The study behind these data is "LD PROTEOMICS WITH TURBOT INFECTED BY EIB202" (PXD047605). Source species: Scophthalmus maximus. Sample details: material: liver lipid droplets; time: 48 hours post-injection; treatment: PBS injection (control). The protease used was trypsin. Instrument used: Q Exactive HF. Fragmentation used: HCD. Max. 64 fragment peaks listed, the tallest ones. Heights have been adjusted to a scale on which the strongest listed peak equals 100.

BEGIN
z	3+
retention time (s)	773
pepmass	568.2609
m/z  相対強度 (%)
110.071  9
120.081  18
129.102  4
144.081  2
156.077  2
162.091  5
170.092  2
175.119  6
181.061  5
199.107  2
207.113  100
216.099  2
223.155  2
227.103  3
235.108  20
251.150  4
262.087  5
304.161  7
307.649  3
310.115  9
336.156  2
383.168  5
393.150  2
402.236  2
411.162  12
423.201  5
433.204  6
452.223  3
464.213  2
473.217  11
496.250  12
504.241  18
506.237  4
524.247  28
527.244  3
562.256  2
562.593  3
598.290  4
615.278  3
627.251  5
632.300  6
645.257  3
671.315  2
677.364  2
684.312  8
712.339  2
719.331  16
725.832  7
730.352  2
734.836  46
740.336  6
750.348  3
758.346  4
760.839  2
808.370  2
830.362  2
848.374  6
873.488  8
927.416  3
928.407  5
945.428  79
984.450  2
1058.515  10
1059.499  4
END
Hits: {"SFTGDHLPESQAEER": "99%"}
Calculated mass: 1701.7594 Da; Matched intensity: 81%; Peptide ends: one end was not made by the enzyme
Annotated peaks: a2 (207.113); y8 (945.428); y13^2+ (734.836); b2 (235.108); y4 (504.241); Imm-F (120.081); y6 (719.331); TGDH internal (411.162); y8^2+ (473.217); y9 (1058.515); Imm-H (110.071); GDH internal (310.115); y12^2+ (684.312); y2 (304.161); y13-H2O^2+ (725.832); b7-H2O (740.336); y5 (632.300); y1 (175.119); y3 (433.204); y7 (848.374); y8-NH3 (928.407); GDHL internal (423.201); b6-H2O (627.251); b7 (758.346); y10^2+ (598.290); HL internal (251.150); y8-H2O (927.416); b6 (645.257); y5-NH3 (615.278); p-H2O^3+ iso1 (562.593); PE internal (227.103); y5-H2O^2+ (307.649); a7 (730.352); b9 (984.450); b3 (336.156); p-H2O^3+ (562.256); PE-CO internal (199.107); y14^2+ (808.370); y8-H2O^2+ (464.213); HL-CO internal (223.155); SQ internal (216.099); y7-H2O (830.362)